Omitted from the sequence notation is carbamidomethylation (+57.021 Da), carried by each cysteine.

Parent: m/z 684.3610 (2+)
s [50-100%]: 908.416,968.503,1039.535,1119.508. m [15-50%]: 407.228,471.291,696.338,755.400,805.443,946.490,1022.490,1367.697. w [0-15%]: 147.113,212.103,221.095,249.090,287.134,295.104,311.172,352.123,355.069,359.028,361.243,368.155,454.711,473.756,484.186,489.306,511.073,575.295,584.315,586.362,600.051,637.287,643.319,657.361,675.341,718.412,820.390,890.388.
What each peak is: 147.113 [y1], 361.243 [y3], 489.306 [y4], 718.412 [y6], 805.443 [y7], 968.503 [y8], 1039.535 [y9], 584.315 [y10²⁺], 471.291 [y4-H2O], 575.295 [y10-H2O²⁺], 311.172 [b3-H2O], 287.134 [int SQA]
Best hit: LSQAYSTQQLTK 0.99
Modifications: none
Elemental formula: C59H98N16O21
Calculated mass: 1366.7092 Da
Matched intensity: 39%
Cleavages seen: 8 of 11
Precursor neutral mass: 1366.707 Da

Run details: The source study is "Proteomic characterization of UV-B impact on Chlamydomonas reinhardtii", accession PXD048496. Taxonomy: Chlamydomonas reinhardtii. The proteins had been digested by trypsin. Spectra from Q Exactive HF.